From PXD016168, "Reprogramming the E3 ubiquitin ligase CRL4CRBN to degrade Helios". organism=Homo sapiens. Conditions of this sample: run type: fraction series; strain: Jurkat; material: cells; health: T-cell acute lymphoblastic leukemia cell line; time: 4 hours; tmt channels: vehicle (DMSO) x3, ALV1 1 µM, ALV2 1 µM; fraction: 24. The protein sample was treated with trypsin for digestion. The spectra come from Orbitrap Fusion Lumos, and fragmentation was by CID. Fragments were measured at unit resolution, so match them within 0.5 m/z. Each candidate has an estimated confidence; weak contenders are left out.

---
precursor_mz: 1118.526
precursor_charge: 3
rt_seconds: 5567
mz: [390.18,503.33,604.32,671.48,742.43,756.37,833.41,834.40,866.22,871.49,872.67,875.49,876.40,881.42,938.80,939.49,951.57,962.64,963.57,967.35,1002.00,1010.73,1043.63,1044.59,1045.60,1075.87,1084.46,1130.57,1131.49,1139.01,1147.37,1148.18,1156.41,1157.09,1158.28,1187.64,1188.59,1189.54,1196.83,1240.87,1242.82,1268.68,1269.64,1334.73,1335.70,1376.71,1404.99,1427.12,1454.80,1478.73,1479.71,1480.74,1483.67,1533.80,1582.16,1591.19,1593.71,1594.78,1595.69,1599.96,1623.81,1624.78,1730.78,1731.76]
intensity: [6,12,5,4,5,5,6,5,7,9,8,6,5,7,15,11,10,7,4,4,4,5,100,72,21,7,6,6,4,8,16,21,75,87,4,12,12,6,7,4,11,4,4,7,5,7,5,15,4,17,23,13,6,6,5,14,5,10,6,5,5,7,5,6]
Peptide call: (tmt)-C(cam)LPAAEGDPQGQGLHDGSFGPASGTLGQEDR (99%)
Formula: C137[13C]4H218N41[15N]O51S | Monoisotopic mass: 3352.5581 Da | Bond coverage: 15 of 30 | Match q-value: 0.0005 | Measured neutral mass: 3352.556 Da
Interpreted peaks:
390.18  b1
503.33  b2
604.32  y5
671.48  b4
742.43  b5
871.49  b6
875.49  y8
938.80  b16^2+
962.64  y9
963.57  y9 iso1
1010.73  b18^2+
1043.63  y21^2+ or b8
1130.57  y11
1131.49  y11 iso1
1147.37  y23-18^2+
1156.41  y23^2+
1187.64  y12
1196.83  b22^2+
1334.73  y13
1335.70  y13 iso1
1478.73  y15
1593.71  y16
1623.81  b14
1730.78  y17
1731.76  y17 iso1